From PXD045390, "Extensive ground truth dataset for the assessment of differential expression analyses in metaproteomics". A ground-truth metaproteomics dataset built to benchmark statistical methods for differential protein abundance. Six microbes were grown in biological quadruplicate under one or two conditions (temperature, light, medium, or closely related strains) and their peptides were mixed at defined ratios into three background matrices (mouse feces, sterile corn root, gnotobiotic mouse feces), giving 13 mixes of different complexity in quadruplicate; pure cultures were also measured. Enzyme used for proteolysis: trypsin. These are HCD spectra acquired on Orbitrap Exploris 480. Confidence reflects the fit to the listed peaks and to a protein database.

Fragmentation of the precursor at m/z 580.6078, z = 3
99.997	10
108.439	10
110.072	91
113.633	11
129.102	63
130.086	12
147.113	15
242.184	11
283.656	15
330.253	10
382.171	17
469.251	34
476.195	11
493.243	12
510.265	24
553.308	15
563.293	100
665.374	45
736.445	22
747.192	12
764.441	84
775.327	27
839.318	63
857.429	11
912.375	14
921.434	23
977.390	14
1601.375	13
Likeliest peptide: RPSQPVVHSDEDM(+15.99)AR
Estimated probability: 90%
Precursor error: -2.4 ppm
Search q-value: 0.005
Precursor neutral mass: 1738.802 Da
Peak identities: {"110.072": "immonium H", "283.656": "b5^2", "469.251": "b4", "665.374": "b6", "736.445": "a7", "764.441": "b7", "839.318": "y7", "912.375": "y8-CH4SO"}